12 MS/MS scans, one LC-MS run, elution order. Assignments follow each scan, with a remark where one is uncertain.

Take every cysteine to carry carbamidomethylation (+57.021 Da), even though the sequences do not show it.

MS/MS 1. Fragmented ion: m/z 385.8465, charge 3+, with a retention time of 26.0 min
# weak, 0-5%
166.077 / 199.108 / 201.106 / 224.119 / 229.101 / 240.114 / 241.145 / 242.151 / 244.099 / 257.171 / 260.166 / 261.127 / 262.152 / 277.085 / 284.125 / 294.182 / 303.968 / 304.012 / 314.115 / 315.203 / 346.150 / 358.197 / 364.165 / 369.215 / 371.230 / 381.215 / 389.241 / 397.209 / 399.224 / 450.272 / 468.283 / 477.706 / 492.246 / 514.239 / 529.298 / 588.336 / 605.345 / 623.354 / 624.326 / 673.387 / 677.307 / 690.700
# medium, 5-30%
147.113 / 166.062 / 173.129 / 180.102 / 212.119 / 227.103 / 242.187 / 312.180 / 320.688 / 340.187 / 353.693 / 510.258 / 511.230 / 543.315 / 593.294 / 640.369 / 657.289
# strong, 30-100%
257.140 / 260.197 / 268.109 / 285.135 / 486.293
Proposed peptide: SLYNYHDSR selected as M+1 (prob. 35%)
Annotated peaks: 262.152 = y2; 514.239 = y4; 677.307 = y5; 477.706 = y7++; 173.129 = a2

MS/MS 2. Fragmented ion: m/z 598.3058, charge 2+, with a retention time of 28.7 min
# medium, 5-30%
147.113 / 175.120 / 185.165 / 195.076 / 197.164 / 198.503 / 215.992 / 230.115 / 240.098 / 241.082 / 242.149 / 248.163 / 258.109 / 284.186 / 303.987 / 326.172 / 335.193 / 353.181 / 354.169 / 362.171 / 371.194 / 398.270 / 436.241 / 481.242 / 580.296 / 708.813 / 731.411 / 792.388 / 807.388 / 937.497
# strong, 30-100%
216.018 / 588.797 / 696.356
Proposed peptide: QELQPYTSTK selected as M+1 (prob. 99%)
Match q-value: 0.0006
Annotated peaks: 147.113 = y1; 248.163 = y2; 335.193 = y3; 436.241 = y4; 696.356 = y6; 937.497 = y8; 258.109 = b2; 371.194 = b3; 807.388 = y7-NH3; 240.098 = b2-H2O; 241.082 = b2-NH3; 353.181 = b3-H2O; 354.169 = b3-NH3; 481.242 = b4-H2O; 230.115 = a2; 588.797 = prec-H2O++; 242.149 = int LQ; 362.171 = int PYT

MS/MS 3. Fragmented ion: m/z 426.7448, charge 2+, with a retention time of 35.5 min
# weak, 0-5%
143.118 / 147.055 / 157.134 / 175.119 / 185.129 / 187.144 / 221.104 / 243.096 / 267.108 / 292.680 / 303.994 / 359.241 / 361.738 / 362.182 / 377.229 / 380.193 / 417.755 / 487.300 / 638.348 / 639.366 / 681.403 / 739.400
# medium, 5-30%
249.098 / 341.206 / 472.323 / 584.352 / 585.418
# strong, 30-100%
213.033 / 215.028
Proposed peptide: ITSVAFSK (prob. 65%)
Annotated peaks: 638.348 = y6; 739.400 = y7; 187.144 = a2

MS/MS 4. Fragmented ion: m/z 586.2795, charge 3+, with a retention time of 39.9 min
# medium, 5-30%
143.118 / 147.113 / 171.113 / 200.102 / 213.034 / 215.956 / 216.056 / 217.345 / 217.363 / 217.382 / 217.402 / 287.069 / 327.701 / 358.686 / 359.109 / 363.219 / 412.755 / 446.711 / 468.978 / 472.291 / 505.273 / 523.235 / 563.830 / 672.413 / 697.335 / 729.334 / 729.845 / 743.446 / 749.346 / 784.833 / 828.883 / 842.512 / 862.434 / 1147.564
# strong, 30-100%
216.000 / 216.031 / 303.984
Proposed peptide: VAQYM[+15.9949]ADVLEDSRDK selected as M+1 (prob. 99%)
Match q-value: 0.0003
Annotated peaks: 147.113 = y1; 505.273 = y4; 749.346 = y6; 862.434 = y7; 1147.564 = y10; 729.334 = y12++; 828.883 = y14++; 171.113 = b2; 697.335 = y12-CH4SO++; 143.118 = a2

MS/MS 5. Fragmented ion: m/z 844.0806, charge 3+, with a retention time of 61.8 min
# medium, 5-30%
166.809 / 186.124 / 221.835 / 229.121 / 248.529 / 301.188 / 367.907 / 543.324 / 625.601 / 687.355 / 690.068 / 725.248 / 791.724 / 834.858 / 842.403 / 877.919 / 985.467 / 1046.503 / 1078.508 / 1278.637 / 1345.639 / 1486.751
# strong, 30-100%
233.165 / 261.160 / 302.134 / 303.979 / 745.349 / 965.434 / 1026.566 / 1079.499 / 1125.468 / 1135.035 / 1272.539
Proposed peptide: FIIGESQAGEQPTHTVM[+15.9949]PGQVMR selected as M+1 (prob. 90%)
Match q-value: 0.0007
Annotated peaks: 687.355 = y6; 842.403 = y15++; 877.919 = y16++; 985.467 = y18++; 1078.508 = y20++; 1135.035 = y21++; 261.160 = b2; 1046.503 = y20-CH4SO++; 233.165 = a2

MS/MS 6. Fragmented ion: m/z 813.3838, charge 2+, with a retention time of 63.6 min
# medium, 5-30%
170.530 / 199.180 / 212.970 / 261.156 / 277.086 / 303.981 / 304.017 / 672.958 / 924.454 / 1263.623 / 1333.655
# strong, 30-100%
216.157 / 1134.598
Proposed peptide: TNM[+15.9949]EPIYWNSLNK (prob. 90%)
Precursor mass error: -1.5 ppm; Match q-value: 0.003
Annotated peaks: 261.156 = y2; 924.454 = y7; 1134.598 = y9; 1263.623 = y10

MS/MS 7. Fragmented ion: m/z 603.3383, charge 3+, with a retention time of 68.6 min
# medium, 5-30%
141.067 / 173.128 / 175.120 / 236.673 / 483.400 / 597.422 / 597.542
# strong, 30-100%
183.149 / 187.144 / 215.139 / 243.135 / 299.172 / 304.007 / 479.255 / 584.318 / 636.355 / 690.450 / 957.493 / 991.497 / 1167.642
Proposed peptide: LELNAVPLPHSSTSITK selected as M+1 (prob. 90%)
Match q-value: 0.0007
Annotated peaks: 636.355 = y6; 957.493 = y9; 479.255 = y9++; 1167.642 = y11; 584.318 = y11++; 243.135 = b2; 215.139 = a2; 299.172 = int LNA

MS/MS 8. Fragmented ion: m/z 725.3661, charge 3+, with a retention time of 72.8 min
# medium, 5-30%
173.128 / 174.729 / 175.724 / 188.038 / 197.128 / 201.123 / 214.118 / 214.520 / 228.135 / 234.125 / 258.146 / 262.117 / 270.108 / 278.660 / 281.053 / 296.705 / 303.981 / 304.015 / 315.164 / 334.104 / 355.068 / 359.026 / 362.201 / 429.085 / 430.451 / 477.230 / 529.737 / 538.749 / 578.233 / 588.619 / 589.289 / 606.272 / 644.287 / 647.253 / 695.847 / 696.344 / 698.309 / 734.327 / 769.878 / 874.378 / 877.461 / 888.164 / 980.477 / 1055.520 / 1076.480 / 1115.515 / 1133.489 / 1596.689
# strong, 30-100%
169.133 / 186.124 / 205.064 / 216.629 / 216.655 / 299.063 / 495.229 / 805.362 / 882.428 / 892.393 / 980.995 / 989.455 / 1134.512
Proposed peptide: NVPVPEFPTHPFQEEHLR selected as M+1 (prob. 60%)
Annotated peaks: 1055.520 = y8; 695.847 = y11++; 882.428 = y14++; 980.477 = y16++; 214.118 = b2; 186.124 = a2; 696.344 = y11++ iso1

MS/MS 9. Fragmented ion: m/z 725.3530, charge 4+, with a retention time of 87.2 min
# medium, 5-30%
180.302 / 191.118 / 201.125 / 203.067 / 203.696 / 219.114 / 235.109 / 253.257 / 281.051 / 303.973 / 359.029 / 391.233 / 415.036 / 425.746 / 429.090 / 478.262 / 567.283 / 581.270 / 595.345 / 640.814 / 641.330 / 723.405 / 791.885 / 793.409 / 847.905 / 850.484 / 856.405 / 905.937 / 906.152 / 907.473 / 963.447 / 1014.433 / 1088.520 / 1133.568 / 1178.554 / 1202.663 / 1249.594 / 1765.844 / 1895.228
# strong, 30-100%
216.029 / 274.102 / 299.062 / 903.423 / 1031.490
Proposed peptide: VPLN[+0.9840]GIQYSDVEAESQNFLSDHHLGK (prob. 80%)
Annotated peaks: 791.885 = y14++; 856.405 = y15++; 905.937 = y16++; 963.447 = y17++; 595.345 = b6; 723.405 = b7; 1088.520 = b10; 847.905 = y15-NH3++

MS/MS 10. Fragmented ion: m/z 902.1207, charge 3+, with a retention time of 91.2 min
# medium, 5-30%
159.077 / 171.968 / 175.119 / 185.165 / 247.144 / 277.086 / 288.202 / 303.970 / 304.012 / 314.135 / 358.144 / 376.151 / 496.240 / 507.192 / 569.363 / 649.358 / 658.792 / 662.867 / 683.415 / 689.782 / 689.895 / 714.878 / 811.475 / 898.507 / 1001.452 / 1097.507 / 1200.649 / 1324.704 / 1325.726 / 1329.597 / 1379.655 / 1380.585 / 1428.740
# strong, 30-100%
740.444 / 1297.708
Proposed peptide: FDGPPPNYINTYPTDLSAGGGPAILR selected as M+1 (prob. 90%)
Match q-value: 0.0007
Annotated peaks: 175.119 = y1; 288.202 = y2; 683.415 = y7; 740.444 = y8; 811.475 = y9; 898.507 = y10; 1324.704 = y14; 662.867 = y14++; 1097.507 = b10-H2O; 314.135 = int PTD

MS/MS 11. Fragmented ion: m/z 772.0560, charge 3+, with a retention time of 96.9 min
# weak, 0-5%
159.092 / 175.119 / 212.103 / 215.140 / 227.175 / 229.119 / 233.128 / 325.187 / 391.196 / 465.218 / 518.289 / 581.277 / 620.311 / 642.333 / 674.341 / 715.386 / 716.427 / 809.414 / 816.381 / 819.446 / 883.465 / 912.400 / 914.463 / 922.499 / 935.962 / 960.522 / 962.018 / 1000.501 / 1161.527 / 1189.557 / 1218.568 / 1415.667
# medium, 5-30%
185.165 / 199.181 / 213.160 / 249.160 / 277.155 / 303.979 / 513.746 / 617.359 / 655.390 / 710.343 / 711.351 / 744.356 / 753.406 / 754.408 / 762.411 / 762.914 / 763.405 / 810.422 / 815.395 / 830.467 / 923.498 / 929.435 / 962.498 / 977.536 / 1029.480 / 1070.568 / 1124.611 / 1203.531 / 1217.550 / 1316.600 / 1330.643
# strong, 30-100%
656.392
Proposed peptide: LGHNVMYNPYFFNVVNGISK selected as M+1 (prob. 90%)
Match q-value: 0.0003
Annotated peaks: 518.289 = y5; 617.359 = y6; 716.427 = y7; 830.467 = y8; 977.536 = y9; 1124.611 = y10; 815.395 = b7; 929.435 = b8; 465.218 = b8++; 513.746 = b9++; 1189.557 = b10; 960.522 = y9-NH3; 912.400 = b8-NH3

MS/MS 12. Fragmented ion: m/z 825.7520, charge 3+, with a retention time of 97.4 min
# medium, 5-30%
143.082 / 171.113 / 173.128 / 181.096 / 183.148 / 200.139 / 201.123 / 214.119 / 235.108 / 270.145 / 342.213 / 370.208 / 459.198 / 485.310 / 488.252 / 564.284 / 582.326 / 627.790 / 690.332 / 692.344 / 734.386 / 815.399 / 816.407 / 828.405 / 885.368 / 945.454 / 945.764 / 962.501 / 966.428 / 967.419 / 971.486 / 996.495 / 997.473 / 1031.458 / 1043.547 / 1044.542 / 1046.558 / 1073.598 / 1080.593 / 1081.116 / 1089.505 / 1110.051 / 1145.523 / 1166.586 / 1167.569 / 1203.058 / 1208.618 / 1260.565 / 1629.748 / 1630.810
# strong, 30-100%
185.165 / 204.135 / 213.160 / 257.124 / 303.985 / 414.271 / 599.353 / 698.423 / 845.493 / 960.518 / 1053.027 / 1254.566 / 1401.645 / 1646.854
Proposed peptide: AANLYASHPEAEFLDFVNAPIGK selected as M+1 (prob. 99%)
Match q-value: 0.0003
Annotated peaks: 204.135 = y2; 414.271 = y4; 485.310 = y5; 599.353 = y6; 698.423 = y7; 845.493 = y8; 960.518 = y9; 1073.598 = y10; 1646.854 = y15; 971.486 = y18++; 1053.027 = y19++; 1166.586 = y21++; 143.082 = b2; 257.124 = b3; 370.208 = b4; 828.405 = b8; 1254.566 = b12; 627.790 = b12++; 1401.645 = b13; 1629.748 = b15; 582.326 = y6-NH3; 815.399 = y15-NH3++; 962.501 = y18-H2O++; 342.213 = a4; 171.113 = int IG; 214.119 = int VN; 235.108 = int YA; 459.198 = int YASH

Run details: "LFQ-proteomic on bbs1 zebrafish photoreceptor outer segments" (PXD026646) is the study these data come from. Species sampled: Danio rerio. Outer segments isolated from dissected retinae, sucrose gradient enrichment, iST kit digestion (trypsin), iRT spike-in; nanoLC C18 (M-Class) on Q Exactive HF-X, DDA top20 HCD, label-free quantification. Sample conditions: material: photoreceptor outer segments (retina); genotype: bbs1 knockout; time: adult, 5 months; extract: sucrose gradient enriched outer segments. Digestion protease: trypsin. Tandem mass spectra were obtained by HCD.